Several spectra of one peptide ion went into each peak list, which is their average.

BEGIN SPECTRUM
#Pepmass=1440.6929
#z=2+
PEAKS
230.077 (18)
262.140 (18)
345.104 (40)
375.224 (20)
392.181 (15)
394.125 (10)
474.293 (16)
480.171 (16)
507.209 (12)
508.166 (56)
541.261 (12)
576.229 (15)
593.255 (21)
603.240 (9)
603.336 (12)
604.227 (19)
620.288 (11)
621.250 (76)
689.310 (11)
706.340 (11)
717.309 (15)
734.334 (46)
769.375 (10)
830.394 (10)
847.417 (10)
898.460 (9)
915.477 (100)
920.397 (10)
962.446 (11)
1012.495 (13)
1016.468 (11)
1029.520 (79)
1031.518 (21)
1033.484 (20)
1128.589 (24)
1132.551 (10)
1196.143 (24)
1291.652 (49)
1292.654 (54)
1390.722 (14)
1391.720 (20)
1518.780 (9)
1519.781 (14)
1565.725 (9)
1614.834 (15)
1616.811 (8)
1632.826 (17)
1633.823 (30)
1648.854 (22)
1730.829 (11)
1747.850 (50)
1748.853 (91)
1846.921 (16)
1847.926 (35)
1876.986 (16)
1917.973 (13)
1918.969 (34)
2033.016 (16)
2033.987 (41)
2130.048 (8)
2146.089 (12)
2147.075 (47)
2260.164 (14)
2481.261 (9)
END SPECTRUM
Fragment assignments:
262.14	y2 +DK
375.22	y3 +I
474.29	y4 +V
603.34	y5 +E
915.48	y8 +PTN
1029.52	y9 +N
1128.59	y10 +V
1291.65	y11 +Y
1390.72	y12 +V
1518.78	y13 +Q
1633.82	y14 +N(deam)
230.08	b2 +ND
345.10	b3 +D
508.17	b4 +Y
621.25	b5 +L
734.33	b6 +I
847.42	b7 +L
962.45	b8 +D
1033.48	b9 +A
1132.55	b10 +V
898.46	y8-NH3
1012.50	y9-NH3
1730.83	y15-H2O
603.24	b5-H2O
604.23	b5-NH3
717.31	b6-NH3
830.39	b7-NH3
1016.47	b9-NH3
480.17	a4
593.26	a5
706.34	a6
392.18	internal DYL
394.13	internal DDY
507.21	internal DDYL
541.26	internal PTNEV
1292.65	y11 iso1
1391.72	y12 iso1
1519.78	y13 iso1
ID: NDDYLILDAVN(deam)N(deam)QVYVNPTNEVIDK, probability 0.99
Formula: C126H194N30O47 | Explained intensity: 62% | Cleavages seen: 20 of 24 | From protein: Phosphoenolpyruvate-protein phosphotransferase (ptsI, P08839) | Protein positions: 214-238 | Species: Escherichia coli | Order not fixed by the main ion series: N1-D2, P18-N20, D24-K25

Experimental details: The specimen is from Escherichia coli. Ion dissociation was performed by HCD.